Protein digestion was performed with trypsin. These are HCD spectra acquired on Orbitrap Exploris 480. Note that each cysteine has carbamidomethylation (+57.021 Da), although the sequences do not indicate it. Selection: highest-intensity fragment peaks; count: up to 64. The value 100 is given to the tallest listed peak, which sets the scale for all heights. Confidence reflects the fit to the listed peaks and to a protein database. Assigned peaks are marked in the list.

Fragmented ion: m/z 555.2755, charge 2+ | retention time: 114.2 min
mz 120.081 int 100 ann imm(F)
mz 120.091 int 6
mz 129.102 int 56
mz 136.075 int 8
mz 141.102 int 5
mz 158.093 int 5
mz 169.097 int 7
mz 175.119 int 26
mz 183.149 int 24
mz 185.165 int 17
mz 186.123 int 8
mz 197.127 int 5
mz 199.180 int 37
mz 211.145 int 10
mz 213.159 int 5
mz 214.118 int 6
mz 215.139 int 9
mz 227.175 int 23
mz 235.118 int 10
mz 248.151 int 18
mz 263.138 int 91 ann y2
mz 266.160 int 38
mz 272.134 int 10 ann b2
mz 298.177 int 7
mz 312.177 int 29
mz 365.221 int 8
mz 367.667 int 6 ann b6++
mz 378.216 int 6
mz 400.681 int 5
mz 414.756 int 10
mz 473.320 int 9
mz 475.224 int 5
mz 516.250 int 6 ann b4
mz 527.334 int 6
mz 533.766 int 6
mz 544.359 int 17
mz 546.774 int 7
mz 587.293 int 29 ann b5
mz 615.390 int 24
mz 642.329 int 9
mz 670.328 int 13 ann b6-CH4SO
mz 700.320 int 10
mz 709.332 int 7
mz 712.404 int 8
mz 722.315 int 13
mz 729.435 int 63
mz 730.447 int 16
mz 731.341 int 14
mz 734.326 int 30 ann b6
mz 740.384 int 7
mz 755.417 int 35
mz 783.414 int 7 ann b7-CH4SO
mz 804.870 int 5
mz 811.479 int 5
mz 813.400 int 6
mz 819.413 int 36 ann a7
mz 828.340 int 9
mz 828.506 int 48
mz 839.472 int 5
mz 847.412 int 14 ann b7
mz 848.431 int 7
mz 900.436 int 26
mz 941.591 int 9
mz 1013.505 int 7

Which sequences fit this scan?
RDPFAM(+15.99)LPF
Confidence: very high, 98%

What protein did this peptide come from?
Phosphoenolpyruvate carboxykinase [GTP] (pckG, Q1LHC7), residues 470 to 478.